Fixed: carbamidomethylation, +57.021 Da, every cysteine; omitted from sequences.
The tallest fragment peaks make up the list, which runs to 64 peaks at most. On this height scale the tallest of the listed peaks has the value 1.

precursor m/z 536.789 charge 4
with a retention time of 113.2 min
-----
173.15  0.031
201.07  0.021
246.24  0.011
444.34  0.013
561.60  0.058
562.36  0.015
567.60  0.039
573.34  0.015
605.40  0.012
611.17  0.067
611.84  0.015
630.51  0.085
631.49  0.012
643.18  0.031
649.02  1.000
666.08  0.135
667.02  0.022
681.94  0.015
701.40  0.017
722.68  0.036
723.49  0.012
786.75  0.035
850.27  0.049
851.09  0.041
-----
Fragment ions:
246.24: y(2) +VK
630.51: y(11)++
666.08: y(12)++ +A
722.68: y(13)++ +I
786.75: y(14)++ +Q
567.60: y(15)+++ +Q
611.17: y(16)+++ +M
649.02: y(17)+++ +L
201.07: b(2) +TV
573.34: b(5) +LMQ
701.40: b(6) +Q
173.15: a(2)
Match: TVLMQQIANAITHNHPEVK
Confidence: almost certain
Formula: C93H154N28O28S
Intensity explained: 83%
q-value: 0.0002
Protein: Transcription termination factor Rho (rho, A0A1Z3NDS0)

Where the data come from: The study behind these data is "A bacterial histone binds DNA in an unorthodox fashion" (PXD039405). Conditions of this sample: organism: Bdellovibrio bacteriovorus; material: cells; extract: sucrose gradient top fraction (soluble cytosolic proteins); method: LTQ Orbitrap Velos, CID, 120 min stepped gradient. Proteolysis was carried out with trypsin. Ions fragmented via CID. Fragment m/z values are accurate only to about 0.5.